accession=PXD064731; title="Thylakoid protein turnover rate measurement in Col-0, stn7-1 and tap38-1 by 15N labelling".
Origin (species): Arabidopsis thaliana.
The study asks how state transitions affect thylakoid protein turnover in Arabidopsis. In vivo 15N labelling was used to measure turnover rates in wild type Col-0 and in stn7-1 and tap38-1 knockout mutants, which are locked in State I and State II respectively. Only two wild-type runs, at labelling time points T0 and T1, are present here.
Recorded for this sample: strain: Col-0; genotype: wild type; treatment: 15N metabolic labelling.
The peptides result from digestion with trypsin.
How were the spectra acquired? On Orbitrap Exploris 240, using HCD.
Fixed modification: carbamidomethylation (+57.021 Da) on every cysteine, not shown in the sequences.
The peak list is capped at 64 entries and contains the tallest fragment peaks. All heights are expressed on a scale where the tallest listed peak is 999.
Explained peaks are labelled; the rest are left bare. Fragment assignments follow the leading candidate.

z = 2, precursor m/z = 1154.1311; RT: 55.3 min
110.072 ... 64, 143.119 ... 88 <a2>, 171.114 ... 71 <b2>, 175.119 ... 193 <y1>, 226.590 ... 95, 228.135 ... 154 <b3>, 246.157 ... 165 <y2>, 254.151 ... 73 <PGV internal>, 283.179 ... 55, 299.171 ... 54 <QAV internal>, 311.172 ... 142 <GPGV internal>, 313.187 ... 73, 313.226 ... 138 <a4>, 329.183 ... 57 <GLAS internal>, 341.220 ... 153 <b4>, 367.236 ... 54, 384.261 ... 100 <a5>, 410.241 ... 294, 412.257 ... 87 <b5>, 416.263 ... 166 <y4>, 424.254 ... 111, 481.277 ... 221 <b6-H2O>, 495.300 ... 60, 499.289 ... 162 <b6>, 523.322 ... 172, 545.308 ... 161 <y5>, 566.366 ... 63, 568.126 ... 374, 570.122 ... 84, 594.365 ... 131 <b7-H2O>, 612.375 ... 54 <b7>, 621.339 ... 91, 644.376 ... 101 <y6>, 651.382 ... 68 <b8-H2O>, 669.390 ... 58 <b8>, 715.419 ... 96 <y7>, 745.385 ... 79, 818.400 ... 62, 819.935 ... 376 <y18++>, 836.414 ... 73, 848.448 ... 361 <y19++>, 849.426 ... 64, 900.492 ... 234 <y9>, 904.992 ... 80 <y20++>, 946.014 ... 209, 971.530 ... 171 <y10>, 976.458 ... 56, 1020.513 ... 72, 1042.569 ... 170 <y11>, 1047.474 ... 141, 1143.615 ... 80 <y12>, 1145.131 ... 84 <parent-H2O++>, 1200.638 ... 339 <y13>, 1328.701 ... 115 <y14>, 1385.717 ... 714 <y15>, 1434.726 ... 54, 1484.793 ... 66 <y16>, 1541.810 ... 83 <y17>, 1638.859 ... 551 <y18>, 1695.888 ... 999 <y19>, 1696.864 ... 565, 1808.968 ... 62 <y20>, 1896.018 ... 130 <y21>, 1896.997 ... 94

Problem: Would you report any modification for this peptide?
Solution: Negative.

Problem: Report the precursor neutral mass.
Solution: 2306.248 Da [(m/z − 1.00728) × 2].

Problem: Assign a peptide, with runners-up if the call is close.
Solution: {"AVGLASIGPGVGQGTAAGQAVEGIAR": "99%"}

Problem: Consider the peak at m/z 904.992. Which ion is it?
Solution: The peak at m/z 904.992 belongs to y20++, i.e. the last 20 residues (IGPGVGQGTAAGQAVEGIAR), charge 2+.

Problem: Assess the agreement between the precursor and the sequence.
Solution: m/z (calc) = 1154.1244; error = +5.8 ppm.

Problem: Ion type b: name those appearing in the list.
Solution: b2, b3, b4, b5, b6, b7 and b8.